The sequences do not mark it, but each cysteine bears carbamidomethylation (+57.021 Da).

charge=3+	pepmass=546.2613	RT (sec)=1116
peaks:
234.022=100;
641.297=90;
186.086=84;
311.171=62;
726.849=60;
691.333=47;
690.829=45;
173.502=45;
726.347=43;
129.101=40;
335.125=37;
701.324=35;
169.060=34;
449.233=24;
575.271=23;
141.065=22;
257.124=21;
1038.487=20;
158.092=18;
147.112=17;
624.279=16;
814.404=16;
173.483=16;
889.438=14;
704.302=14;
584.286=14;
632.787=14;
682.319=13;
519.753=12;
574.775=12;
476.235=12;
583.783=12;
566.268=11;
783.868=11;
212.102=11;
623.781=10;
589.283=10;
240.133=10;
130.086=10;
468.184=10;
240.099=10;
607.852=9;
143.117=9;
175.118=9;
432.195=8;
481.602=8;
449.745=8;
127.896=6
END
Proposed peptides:
* ANAVDQSHLHDSSQK (secure, 99%)
Elemental formula: C66H105N23O26 | Calculated monoisotopic mass: 1635.7601 Da | Precursor mass error: +1.2 ppm | Intensity explained: 62% | Cleavages seen: 10 of 14 | Protein match: Phosphoinositide 3-kinase regulatory subunit 4 (Pik3r4, Q8VD65) | Residues: 802-816 | Taxon: Mus musculus
Explained peaks: 641.297: y11²⁺ | 186.086: b2 | 726.849: y13²⁺+i | 691.333: y12²⁺+i | 690.829: y12²⁺ | 726.347: y13²⁺ | 129.101: y1-H2O | 701.324: y6 | 169.060: b2-NH3 | 449.233: y4 | 575.271: y10-NH3²⁺ | 257.124: b3 | 1038.487: y9 | 158.092: a2 | 147.112: y1 | 814.404: y7 | 584.286: y10²⁺+i | 632.787: y11-NH3²⁺ | 682.319: y12-NH3²⁺ | 519.753: y9²⁺ | 574.775: y10-H2O²⁺ | 476.235: y8²⁺ | 583.783: y10²⁺ | 130.086: y1-NH3 | 468.184: int(DQSH) | 240.099: b3-NH3

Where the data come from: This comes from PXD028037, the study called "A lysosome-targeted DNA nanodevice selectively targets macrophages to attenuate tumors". The material is from Mus musculus. Protein digestion was performed with trypsin. Mass spectrometer: Orbitrap Fusion Lumos. Fragmentation method: HCD.